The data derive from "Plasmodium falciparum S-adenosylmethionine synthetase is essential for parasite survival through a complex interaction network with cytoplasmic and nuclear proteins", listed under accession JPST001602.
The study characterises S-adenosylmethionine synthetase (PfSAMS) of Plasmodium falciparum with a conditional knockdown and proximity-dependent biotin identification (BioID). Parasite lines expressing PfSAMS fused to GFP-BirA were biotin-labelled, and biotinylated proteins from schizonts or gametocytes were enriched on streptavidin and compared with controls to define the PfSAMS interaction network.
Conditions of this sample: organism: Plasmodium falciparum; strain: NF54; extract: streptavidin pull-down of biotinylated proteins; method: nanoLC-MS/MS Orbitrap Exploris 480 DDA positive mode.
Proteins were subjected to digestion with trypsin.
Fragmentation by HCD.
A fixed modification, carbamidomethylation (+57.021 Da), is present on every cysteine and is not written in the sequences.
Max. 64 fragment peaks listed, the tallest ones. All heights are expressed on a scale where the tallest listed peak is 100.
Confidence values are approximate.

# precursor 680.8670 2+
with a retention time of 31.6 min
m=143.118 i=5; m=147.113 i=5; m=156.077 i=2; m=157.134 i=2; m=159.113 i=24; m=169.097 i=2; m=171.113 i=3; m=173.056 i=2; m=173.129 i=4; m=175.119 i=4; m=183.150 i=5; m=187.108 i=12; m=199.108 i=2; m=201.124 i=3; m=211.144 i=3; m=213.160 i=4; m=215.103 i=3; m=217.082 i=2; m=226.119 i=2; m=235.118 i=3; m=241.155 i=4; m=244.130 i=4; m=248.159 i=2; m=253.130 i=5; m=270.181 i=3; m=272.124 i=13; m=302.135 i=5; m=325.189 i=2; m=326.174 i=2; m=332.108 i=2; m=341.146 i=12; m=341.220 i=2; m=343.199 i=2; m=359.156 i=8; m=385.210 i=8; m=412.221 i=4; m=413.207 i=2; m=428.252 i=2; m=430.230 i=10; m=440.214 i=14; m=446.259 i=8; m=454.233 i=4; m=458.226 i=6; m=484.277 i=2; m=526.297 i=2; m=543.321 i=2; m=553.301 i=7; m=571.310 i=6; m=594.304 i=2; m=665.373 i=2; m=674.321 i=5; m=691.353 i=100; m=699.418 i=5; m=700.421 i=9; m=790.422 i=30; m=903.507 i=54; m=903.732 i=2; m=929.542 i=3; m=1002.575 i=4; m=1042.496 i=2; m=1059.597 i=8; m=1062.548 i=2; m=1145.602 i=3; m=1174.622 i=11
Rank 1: SVDGVLVPGGFGTR, probability 0.99
Mods: none; Bond coverage: 8 of 13; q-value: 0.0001; Observed mass: 1359.719 Da
Annotated peaks:
- 175.119: y1
- 594.304: y6
- 691.353: y7
- 790.422: y8
- 903.507: y9
- 1002.575: y10
- 1059.597: y11
- 1174.622: y12
- 187.108: b2
- 302.135: b3
- 359.156: b4
- 458.226: b5
- 571.310: b6
- 674.321: y7-NH3
- 169.097: b2-H2O
- 341.146: b4-H2O
- 440.214: b5-H2O
- 553.301: b6-H2O
- 159.113: a2
- 430.230: a5
- 173.056: internal DG
- 213.160: internal VL
- 215.103: internal VD
- 270.181: internal GVL
- 272.124: internal VDG
- 385.210: internal DGVL